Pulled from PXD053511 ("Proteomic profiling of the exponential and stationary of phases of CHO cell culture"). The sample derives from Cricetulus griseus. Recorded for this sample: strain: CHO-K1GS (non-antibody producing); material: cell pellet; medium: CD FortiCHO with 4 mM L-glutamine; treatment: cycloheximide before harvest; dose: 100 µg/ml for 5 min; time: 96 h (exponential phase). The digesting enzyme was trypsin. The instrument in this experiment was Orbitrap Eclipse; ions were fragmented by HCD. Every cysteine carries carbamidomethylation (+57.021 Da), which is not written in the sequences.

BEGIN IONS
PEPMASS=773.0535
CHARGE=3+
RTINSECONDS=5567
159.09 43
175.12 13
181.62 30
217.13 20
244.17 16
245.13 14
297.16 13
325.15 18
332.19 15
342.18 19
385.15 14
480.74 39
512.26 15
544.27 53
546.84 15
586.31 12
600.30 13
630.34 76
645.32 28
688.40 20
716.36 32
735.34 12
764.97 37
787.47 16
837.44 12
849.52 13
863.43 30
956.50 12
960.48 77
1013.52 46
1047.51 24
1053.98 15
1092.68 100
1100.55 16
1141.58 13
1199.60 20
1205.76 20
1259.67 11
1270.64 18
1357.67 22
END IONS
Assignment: AVFGHPFSLGWASPFATPDQGK
Match confidence: confident, 99%
Other possibilities: none
Modified residues: none; Formula: C110H153N27O29; Precursor mass error: +2.6 ppm; Share of listed intensity explained: 52%; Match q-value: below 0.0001; Neutral mass: 2316.139 Da
Interpreted peaks: 960.48 is y9, 544.27 is y5, 1013.52 is b10, 159.09 is imm W, 480.74 is y9²⁺, 716.36 is y7, 863.43 is y8, 645.32 is y6, 1047.51 is y10, 1357.67 is b13, 217.13 is internal-PF-CO, 1199.60 is b11, 1270.64 is b12, 1100.55 is y11-H2O, 512.26 is b5, 332.19 is y3, 245.13 is internal-PF, 600.30 is b11²⁺, 956.50 is b9